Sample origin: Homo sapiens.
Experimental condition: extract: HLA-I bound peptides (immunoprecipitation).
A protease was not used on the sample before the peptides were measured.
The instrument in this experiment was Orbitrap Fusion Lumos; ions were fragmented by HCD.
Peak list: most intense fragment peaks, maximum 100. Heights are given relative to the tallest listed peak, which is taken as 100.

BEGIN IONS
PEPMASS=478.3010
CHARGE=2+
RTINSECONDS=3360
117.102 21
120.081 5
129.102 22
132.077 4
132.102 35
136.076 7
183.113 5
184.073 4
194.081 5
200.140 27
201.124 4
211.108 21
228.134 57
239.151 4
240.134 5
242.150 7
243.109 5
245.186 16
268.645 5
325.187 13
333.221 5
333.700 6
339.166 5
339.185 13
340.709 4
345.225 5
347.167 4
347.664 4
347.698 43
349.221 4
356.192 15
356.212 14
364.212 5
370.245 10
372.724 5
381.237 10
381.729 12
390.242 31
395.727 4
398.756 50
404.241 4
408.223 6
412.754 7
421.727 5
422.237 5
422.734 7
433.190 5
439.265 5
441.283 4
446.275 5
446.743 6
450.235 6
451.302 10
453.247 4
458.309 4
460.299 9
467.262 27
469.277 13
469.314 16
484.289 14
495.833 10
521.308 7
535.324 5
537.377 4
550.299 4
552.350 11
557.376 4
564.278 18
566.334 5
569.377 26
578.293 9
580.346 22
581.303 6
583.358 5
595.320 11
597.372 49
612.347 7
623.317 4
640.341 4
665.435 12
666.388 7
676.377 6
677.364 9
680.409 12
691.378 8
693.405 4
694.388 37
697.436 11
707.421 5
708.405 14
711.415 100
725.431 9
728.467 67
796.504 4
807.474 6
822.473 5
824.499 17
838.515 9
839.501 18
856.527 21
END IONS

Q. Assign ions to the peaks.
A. 132.102 y1+ +I; 245.186 y2+ +I; 728.467 y6+; 856.527 y7+ +Q; 228.134 b2+ +VQ; 469.314 b4+ +KL; 597.372 b5+ +Q; 711.415 b6+ +N; 356.212 b6++; 824.499 b7+ +I; 412.754 b7++; 469.277 y4-H2O+; 839.501 y7-NH3+; 211.108 b2-NH3+; 451.302 b4-H2O+; 580.346 b5-NH3+; 693.405 b6-H2O+; 694.388 b6-NH3+; 347.698 b6-NH3++; 807.474 b7-NH3+; 404.241 b7-NH3++; 200.140 a2+; 569.377 a5+; 796.504 a7+; 242.150 int LQ; 243.109 int QN; 356.192 int LQN; 370.245 int QKL; 484.289 int KLQN

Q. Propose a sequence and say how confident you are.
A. VQKLQNII, very strong

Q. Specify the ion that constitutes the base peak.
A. The peak at m/z 711.415 belongs to b6+, i.e. the first 6 residues (VQKLQN), charge 1+.

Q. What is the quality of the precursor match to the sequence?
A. The calculated m/z equals 478.3004; accordingly, the error equals +1.3 ppm.

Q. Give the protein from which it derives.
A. Afadin- and alpha-actinin-binding protein (SSX2IP, Q9Y2D8), residues 180 to 187.

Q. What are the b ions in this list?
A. b2, b4, b5, b6 and b7.